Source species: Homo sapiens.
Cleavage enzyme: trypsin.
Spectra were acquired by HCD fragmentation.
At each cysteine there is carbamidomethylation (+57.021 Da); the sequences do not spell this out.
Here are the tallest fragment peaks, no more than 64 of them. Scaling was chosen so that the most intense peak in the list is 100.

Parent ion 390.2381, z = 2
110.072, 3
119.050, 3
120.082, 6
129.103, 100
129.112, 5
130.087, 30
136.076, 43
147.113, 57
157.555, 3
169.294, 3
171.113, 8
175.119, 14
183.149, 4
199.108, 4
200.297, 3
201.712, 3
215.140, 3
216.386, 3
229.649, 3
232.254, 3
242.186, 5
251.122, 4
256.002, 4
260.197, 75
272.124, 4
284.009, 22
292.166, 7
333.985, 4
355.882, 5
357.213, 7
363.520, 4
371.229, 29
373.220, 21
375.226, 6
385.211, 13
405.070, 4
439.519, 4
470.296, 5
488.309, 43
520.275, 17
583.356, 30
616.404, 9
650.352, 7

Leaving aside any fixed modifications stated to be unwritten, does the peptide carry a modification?
No modifications to list.

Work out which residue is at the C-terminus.
Lysine (K)

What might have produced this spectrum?
YKLDIK
Probability: 99%
Alternatives: nothing close

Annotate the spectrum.
* 129.103 = y1-18
* 130.087 = y1-17
* 136.076 = immonium Y
* 147.113 = y1
* 242.186 = y2-18
* 260.197 = y2
* 292.166 = b2
* 357.213 = y3-18
* 375.226 = y3
* 470.296 = y4-18
* 488.309 = y4
* 520.275 = b4
* 616.404 = y5

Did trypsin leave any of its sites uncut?
Missed after K2; count 1.

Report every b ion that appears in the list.
b2 and b4.